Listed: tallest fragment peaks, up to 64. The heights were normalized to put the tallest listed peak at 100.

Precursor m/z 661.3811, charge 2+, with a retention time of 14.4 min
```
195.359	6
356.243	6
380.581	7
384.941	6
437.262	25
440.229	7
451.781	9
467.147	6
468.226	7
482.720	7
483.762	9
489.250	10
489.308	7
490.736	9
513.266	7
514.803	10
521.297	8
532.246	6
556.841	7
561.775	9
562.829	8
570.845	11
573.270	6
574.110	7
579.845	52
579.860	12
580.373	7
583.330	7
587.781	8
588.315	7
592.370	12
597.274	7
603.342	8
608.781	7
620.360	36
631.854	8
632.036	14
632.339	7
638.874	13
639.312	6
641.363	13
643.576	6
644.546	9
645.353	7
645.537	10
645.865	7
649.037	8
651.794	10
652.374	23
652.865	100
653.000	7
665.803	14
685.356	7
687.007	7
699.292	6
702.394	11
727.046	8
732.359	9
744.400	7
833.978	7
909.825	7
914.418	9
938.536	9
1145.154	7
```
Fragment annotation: 356.243 = a3, 437.262 = b7++, 521.297 = b4, 570.845 = b10++, 583.330 = y10++, 588.315 = y5-NH3, 592.370 = a5, 603.342 = b5-NH3, 620.360 = b5, 652.374 = precursor-H2O++, 652.865 = precursor-NH3++, 685.356 = y6-NH3, 702.394 = y6, 938.536 = y8
Best hit: RQVHVPRGPLY
Conf.: confident
Chemical formula: C60H96N20O14
Theoretical neutral mass: 1320.7415 Da
Precursor mass error: +4.7 ppm
Explained intensity: 38%
Bond coverage: 6 of 10
Precursor neutral mass: 1320.748 Da
Residues whose order the peaks leave open: Q2-V3, P6-R7, G8-L10

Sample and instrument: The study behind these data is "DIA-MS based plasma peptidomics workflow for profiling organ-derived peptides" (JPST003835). The sample material stems from Mus musculus. Digestion: none; peptides measured without protease treatment. Instrument | timsTOF HT.